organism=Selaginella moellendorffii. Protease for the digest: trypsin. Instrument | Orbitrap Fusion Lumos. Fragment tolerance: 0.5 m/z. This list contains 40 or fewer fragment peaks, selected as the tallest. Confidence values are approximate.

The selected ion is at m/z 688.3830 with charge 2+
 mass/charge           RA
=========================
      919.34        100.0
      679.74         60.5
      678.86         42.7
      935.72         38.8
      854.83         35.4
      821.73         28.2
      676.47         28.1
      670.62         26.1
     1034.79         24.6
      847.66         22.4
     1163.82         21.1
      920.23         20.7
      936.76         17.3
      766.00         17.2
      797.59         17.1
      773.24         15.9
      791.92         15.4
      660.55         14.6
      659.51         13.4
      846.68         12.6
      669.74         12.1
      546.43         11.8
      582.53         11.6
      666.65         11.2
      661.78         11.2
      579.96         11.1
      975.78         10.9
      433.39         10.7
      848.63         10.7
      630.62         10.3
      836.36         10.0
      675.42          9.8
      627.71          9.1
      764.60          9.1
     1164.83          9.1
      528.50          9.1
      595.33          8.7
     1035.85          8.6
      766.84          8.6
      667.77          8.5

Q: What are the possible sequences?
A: VLEVNGAFLGASAK, probability 99%

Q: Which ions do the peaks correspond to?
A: 433.39 (y5), 528.50 (y6-H2O), 546.43 (y6), 582.53 (y12^2), 679.74 (prec-H2O^2), 764.60 (y8), 821.73 (y9), 935.72 (y10), 936.76 (y10 M+1), 1034.79 (y11), 1035.85 (y11 M+1), 1163.82 (y12), 1164.83 (y12 M+1)

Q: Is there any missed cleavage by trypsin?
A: No missed sites.